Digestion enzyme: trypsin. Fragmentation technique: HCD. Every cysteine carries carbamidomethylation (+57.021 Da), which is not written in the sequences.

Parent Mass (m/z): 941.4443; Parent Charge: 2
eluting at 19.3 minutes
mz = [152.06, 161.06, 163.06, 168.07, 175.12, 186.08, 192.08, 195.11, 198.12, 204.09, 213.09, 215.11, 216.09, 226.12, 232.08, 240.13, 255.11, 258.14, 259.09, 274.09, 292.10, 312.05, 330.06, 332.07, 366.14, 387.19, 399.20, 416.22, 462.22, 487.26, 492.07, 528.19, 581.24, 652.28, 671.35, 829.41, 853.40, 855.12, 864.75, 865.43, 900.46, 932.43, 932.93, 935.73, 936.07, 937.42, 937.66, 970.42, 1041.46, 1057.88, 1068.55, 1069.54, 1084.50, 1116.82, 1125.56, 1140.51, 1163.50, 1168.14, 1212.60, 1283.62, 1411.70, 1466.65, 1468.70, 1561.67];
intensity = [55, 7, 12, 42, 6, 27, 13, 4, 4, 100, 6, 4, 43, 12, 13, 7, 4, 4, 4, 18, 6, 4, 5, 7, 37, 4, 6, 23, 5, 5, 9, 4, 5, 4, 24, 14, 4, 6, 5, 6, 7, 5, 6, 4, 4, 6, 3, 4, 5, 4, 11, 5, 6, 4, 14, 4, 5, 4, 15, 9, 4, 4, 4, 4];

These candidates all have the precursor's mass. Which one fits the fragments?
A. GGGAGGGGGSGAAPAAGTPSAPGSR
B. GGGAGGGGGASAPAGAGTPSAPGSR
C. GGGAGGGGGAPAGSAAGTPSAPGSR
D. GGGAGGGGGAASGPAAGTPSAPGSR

D, that is, GGGAGGGGGAASGPAAGTPSAPGSR. Count the b and y ions that match: 10 for A, 11 for B, 10 for C and 13 for D.

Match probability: 99%
Matched peaks:
671.35  y7+
416.22  y4+
1212.60  y14+
1125.56  y13+
829.41  y9+
226.12  internal GPA
1068.55  y12+
1283.62  y15+
240.13  internal PAA
900.46  y10+
175.12  y1+
932.93  parent-NH3++
399.20  y4-NH3+
487.26  y5+
581.24  b10-H2O+
932.43  parent-H2O++
1466.65  b21+
652.28  b11-H2O+
1468.70  y18+
1411.70  y17+